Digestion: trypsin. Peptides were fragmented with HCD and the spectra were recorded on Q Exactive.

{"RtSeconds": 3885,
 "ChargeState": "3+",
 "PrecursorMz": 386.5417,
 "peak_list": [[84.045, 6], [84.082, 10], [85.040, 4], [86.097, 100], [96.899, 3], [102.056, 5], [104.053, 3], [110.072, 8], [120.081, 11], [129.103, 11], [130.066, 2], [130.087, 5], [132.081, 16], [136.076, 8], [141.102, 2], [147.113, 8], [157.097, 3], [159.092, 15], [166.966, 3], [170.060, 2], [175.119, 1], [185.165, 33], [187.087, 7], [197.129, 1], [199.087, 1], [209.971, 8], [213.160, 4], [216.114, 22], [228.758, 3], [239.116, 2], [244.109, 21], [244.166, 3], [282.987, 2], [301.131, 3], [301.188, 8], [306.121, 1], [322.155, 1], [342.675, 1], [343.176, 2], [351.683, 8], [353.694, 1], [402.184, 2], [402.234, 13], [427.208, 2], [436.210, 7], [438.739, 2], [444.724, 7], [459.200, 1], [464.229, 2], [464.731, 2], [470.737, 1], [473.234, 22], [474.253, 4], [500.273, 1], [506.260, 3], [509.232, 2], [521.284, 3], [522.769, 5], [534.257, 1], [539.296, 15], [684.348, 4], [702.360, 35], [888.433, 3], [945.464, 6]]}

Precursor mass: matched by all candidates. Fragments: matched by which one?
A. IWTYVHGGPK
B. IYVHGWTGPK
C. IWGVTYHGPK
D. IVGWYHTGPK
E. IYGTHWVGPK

(D)
b and y ion matches: 5 for A, 6 for B, 7 for C, 14 for D and 5 for E.

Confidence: 0.99
Peak assignments: 84.082 [immonium K-NH3], 86.097 [immonium L/I], 110.072 [immonium H], 129.103 [y1-H2O], 130.087 [y1-NH3], 136.076 [immonium Y], 147.113 [y1], 157.097 [VG internal], 159.092 [immonium W], 185.165 [a2], 213.160 [b2], 216.114 [GW-CO internal], 239.116 [HT internal], 244.109 [GW internal], 244.166 [y2], 301.131 [YH internal], 301.188 [y3], 342.675 [y6-H2O^2], 343.176 [VGW internal], 351.683 [y6^2], 402.234 [y4], 436.210 [y7-NH3^2], 444.724 [y7^2], 459.200 [YHTG internal], 464.229 [y8-H2O^2], 464.731 [y8-H2O^2 isotope], 473.234 [y8^2], 506.260 [b9^2], 521.284 [y5-H2O], 522.769 [y9^2], 539.296 [y5], 684.348 [y6-H2O], 702.360 [y6], 888.433 [y7], 945.464 [y8]